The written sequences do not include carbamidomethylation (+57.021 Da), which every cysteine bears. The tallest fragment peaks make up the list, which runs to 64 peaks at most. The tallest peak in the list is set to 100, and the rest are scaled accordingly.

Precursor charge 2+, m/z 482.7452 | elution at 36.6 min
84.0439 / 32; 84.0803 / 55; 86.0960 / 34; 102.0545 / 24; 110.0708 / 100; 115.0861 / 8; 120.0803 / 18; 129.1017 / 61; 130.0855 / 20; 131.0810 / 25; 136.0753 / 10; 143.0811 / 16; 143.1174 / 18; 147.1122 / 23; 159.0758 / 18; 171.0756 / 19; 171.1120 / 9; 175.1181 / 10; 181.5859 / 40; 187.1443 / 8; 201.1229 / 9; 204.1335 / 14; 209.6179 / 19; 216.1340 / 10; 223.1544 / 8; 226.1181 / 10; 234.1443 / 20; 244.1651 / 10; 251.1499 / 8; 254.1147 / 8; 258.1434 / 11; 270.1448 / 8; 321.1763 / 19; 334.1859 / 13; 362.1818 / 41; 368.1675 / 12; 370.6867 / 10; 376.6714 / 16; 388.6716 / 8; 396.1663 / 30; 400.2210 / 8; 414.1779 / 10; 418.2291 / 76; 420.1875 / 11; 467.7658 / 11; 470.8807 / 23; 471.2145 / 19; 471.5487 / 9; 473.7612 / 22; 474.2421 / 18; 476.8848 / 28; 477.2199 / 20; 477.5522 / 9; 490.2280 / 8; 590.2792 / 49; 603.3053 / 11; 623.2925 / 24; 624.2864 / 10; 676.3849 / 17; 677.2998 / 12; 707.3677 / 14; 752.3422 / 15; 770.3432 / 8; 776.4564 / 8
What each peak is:
y1: 147.1122
y2: 244.1651
y1-H2O: 129.1017
y1-NH3: 130.0855
a2: 187.1443
immonium E-H2O: 84.0439
immonium K-NH3: 84.0803
immonium L/I: 86.0960
immonium E: 102.0545
Putative peptide: TLMEVM(+15.99)PK [0.55]; or TLM(+15.99)EVMPK [0.35]
Protein's organism: Homo sapiens
Apparently also in the isolation window: EFHLNESGDPSSK (3+, m/z 482.89): y2 234.1443, y3 321.1763, b3 414.1779, y4 418.2291, y6 590.2792, b6 770.3432

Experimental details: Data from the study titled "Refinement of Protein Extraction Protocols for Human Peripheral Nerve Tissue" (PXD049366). Sample organism: Homo sapiens. Conditions of this sample: material: sural nerve tissue, fresh frozen; extract: RIPA buffer, Bullet Blender. Proteolysis: trypsin. The measurements used Orbitrap Eclipse as the mass spectrometer and HCD for fragmentation.